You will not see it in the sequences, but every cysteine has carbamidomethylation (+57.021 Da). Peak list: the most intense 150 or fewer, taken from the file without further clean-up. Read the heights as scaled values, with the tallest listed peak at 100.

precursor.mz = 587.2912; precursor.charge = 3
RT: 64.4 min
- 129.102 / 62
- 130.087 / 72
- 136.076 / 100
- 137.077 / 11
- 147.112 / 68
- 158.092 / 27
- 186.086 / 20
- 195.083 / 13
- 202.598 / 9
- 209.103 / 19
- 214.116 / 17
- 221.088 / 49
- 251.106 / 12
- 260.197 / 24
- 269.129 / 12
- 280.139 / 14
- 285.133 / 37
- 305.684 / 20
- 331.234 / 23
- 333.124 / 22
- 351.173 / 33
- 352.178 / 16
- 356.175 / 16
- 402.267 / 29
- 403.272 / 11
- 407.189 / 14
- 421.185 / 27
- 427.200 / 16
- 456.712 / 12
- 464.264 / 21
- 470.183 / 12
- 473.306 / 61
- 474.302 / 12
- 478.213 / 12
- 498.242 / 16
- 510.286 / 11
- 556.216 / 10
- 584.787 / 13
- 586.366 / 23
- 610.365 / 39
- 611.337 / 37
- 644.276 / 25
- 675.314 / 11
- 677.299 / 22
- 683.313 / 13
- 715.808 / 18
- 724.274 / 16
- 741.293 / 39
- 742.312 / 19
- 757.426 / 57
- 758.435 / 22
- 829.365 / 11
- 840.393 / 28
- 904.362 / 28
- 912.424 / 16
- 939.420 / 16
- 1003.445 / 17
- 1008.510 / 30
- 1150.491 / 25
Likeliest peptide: NAM[+15.9949]HGVDYVFHAAALK
How sure: firm
PTMs: oxidation on M3
Formula: C79H118N22O22S
Precursor error: +0.3 ppm
Matched intensity: 65%
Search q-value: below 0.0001
Order not shown by the fragments: N1-A2, G5-D7
Identified fragments:
147.11	y1
260.20	y2
331.23	y3
402.27	y4
473.31	y5
610.37	y6
305.68	y6++
757.43	y7
510.29	y9++
186.09	b2
333.12	b3
470.18	b4
741.29	b7
904.36	b8
1003.45	b9
1150.49	b10
644.28	b11++
129.10	y1-H2O
130.09	y1-NH3
677.30	b7-CH4SO
724.27	b7-NH3
742.31	b14-NH3++
158.09	a2
209.10	int(HA)
214.12	int(AAA)
280.14	int(HAA)
285.13	int(FH)
136.08	immonium Y
137.08	immonium Y 13C
403.27	y4 13C
758.44	y7 13C

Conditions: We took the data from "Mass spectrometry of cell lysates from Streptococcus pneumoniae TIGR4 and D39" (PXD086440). The study covers Streptococcus pneumoniae TIGR4 and Streptococcus pneumoniae D39. Conditions of this sample: strain: TIGR4; genotype: wild type; material: cell lysate; extract: size-exclusion fractions 4-5, >10 kDa, SDS-PAGE band. The protein sample was treated with trypsin for digestion. MS used: Q Exactive HF.